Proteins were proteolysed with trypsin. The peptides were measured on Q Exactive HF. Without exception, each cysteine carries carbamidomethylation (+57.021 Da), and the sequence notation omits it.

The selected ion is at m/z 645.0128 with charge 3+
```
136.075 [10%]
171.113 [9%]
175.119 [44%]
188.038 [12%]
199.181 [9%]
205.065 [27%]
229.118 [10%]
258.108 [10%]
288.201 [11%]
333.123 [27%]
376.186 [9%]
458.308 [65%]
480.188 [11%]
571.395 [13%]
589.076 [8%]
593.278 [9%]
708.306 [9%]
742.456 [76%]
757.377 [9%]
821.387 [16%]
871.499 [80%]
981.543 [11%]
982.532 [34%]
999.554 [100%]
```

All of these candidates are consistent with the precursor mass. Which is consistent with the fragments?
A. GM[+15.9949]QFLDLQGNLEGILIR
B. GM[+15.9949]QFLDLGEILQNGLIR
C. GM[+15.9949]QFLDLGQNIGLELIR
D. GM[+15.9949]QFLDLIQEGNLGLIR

D. b and y ions that find a matching peak: 9 for A, 9 for B, 8 for C and 13 for D.

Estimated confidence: confident, 99%
Annotation:
- y9, 999.554
- y8, 871.499
- y7, 742.456
- y4, 458.308
- y1, 175.119
- y9-NH3, 982.532
- b3, 333.123
- b2, 205.065
- b7, 821.387
- y5, 571.395
- b4, 480.188
- y2, 288.201
- y9-H2O, 981.543
- int. QE, 258.108
- int. LD, 229.118
- int. FLD, 376.186
- b6, 708.306
- b5, 593.278
- int. LG, 171.113